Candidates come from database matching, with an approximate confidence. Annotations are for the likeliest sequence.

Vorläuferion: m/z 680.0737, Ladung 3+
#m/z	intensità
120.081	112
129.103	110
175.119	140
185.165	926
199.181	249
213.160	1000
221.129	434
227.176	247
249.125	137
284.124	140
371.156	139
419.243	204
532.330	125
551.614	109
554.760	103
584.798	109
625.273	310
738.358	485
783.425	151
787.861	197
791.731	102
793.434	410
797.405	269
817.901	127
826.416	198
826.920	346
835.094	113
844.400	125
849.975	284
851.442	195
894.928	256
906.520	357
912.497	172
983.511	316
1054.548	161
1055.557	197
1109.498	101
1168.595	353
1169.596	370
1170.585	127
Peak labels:
m/z 175.119: y1
m/z 793.434: y15^2+
m/z 849.975: y16^2+
m/z 906.520: y17^2+
m/z 227.176: b2
m/z 532.330: b11-H2O^2+
m/z 199.181: a2
Hits:
1. ILLLGSGELGKEVIIEAQR	0.30
2. ILLLGSGEIGKEVIIEAQR	0.30
Likely also present: IVIPFDHQIPADSINAAENHILMR, charge 4, m/z 679.36; its peaks: b2 213.160, y3 419.243, y8 983.511, y9 1054.548, y10 1168.595

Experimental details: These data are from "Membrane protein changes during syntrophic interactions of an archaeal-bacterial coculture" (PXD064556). Species listed for the study: Nitratidesulfovibrio vulgaris str. Hildenborough and Methanococcus maripaludis S2. Sample details: treatment: monoculture; material: whole cells; medium: CCMA medium, anaerobic, 37 °C; time: stationary phase. Proteins were proteolysed with trypsin. Instrument: Orbitrap Exploris 480 (fragmentation by HCD).